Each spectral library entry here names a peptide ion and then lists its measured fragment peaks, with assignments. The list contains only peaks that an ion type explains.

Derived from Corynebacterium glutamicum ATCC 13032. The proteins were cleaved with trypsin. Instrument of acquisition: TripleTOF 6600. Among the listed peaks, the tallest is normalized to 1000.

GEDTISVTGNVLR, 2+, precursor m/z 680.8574
(102.0564,333) imm. E
(158.0927,277) y1-NH3
(175.1211,333) y1
(302.0964,166) b3
(558.3315,223) y5
(659.3920,500) y6
(758.4558,492) y7
(785.3698,159) b8-H2O
(845.4839,1000) y8
(1174.6635,97) y11
Estimated confidence: 99%

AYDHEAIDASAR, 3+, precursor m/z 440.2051
(102.0562,102) imm. E
(110.0717,669) imm. H
(112.0876,76) imm. R-NH3
(131.0823,98) internal AS-CO
(136.0770,857) imm. Y
(141.0656,45) internal AS-H2O
(157.1336,281) internal AI-CO
(158.0934,276) y1-NH3
(159.0775,276) internal AS
(175.1193,624) y1
(185.1295,59) internal AI
(187.0724,101) internal DA
(207.1123,324) a2
(225.0981,231) internal DH-CO
(229.1290,258) y2-NH3
(239.1146,88) internal HE-CO
(246.1557,188) y2
(249.0994,98) internal HE-H2O
(253.0935,688) internal DH
(256.0939,173) internal DAS-H2O
(267.1102,201) internal HE
(274.1044,80) internal DAS
(316.1629,167) y3-NH3
(320.1357,178) internal HEA-H2O
(333.1888,488) y3
(338.1457,82) internal HEA
(343.1844,41) y7-H2O++
(364.1225,113) internal DHE-H2O
(382.1352,326) internal DHE
(386.2141,80) y4-H2O
(387.1996,97) y4-NH3
(404.2230,1000) y4
(416.1565,152) internal YDH
(453.1700,190) internal DHEA
(459.1973,237) a4
(487.1931,231) b4
(501.2403,98) y5-H2O
(502.2195,123) y5-NH3
(519.2496,986) y5
(545.2000,121) internal YDHE
(588.2388,263) a5
(598.2236,75) b5-H2O
(616.2349,700) b5
(632.3301,135) y6
(659.2775,104) a6
(669.2596,72) b6-H2O
(685.3643,65) y7-H2O
(687.2722,362) b6
(703.3704,244) y7
(814.3984,109) y8-H2O
(832.4169,209) y8
Estimated confidence: 99%